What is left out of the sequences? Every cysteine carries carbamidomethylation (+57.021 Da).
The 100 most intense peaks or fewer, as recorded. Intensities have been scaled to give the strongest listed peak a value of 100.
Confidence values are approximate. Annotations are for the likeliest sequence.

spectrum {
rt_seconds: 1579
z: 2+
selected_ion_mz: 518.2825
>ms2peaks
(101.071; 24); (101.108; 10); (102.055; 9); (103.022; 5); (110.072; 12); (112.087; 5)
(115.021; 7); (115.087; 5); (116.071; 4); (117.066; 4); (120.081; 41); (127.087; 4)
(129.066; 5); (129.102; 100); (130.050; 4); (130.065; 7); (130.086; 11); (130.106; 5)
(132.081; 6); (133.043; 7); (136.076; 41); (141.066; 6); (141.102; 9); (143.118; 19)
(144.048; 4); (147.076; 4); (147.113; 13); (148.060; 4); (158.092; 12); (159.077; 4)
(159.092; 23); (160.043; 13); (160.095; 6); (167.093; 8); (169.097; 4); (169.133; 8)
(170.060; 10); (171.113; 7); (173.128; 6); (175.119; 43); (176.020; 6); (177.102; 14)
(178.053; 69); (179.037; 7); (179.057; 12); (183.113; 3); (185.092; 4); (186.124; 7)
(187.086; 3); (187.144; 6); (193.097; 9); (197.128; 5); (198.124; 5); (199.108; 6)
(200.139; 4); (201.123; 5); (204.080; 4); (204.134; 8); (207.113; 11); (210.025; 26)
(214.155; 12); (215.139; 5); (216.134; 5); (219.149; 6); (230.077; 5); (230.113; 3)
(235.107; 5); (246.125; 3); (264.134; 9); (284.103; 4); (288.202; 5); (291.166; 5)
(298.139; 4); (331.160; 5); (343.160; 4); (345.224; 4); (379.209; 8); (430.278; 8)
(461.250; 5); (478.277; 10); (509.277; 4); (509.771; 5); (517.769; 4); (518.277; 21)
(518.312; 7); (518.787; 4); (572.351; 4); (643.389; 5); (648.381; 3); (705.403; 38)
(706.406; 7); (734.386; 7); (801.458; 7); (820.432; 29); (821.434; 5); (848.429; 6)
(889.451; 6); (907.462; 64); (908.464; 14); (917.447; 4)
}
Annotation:
175.119,y1
379.209,y3
478.277,y4
648.381,y6
705.403,y7
820.432,y8
907.462,y9
216.134,b2
331.160,b3
158.092,y1-NH3
461.250,y4-NH3
889.451,y9-H2O
198.124,b2-H2O
199.108,b2-NH3
101.108,a1
509.277,precursor-H2O²⁺
509.771,precursor-NH3²⁺
230.077,int. DGG
343.160,int. DGGI
112.087,immonium R-NH3
120.081,immonium F
706.406,y7 13C
821.434,y8 13C
908.464,y9 13C
Matches:
1) KSDGGIVGFR (99%)
PTMs: none
Molecular formula: C45H74N14O14
Theoretical neutral mass: 1034.5509 Da
Mass error: -0.4 ppm
Bond coverage: 7 of 9
Neutral mass: 1034.550 Da
Order not fixed by the main ion series: G5-I6, G8-F9

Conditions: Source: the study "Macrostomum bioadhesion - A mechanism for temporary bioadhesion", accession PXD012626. The sample was sourced from Macrostomum lignano. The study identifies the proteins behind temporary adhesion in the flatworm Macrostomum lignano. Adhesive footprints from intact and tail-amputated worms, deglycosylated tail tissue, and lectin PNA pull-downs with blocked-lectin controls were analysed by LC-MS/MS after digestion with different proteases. Footprint, tail tissue or PNA pull-down proteins reduced (DTT), alkylated (iodoacetamide), digested with trypsin, chymotrypsin, V8, LysC or LysN, ZipTip C18 cleanup; nano-HPLC C18 column coupled to Q Exactive. Experimental condition: strain: DV1; material: adhesive footprints. Peptides were produced with trypsin as the protease. Mass spectrometer Q Exactive, fragmentation HCD.